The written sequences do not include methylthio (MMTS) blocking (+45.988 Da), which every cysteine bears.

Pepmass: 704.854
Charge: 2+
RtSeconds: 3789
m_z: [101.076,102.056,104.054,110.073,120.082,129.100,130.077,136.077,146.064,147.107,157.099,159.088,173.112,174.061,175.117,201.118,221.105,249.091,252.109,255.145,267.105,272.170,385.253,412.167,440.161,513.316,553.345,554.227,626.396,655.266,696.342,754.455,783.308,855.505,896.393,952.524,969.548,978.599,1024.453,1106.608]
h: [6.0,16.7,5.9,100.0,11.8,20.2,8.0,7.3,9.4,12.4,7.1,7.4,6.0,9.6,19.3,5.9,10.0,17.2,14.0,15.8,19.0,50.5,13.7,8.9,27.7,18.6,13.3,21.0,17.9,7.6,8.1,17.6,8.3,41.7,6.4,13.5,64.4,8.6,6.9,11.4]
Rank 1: [Acetyl]-MEHNTQIQIPR
How sure: 0.99
Modified residues: acetylation on the N-terminus
Monoisotopic mass: 1407.6929 Da
Matched intensity: 73%
Bond coverage: 10 of 10
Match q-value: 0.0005
Precursor neutral mass: 1407.693 Da
Order taken from the database: none
Peak annotations:
* 110.073 = imm H
* 969.548 = y8
* 272.170 = y2
* 855.505 = y7
* 440.161 = b3
* 175.117 = y1
* 513.316 = y4
* 626.396 = y5
* 754.455 = y6
* 102.056 = imm E
* 255.145 = y2-NH3
* 252.109 = HN internal
* 385.253 = y3
* 952.524 = y8-NH3
* 1106.608 = y9
* 174.061 = b1
* 146.064 = a1
* 412.167 = a3
* 783.308 = b6
* 696.342 = precursor-NH3^2
* 1024.453 = b8
* 896.393 = b7
* 104.054 = imm M

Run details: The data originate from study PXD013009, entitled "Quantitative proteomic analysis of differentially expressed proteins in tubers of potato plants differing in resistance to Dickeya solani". Origin (species): Solanum tuberosum. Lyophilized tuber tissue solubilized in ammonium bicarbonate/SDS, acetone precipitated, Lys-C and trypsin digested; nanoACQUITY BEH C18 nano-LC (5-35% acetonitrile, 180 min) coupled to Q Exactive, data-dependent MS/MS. Recorded for this sample: material: tuber tissue. Proteins were proteolysed with trypsin. The spectra were recorded on Q Exactive.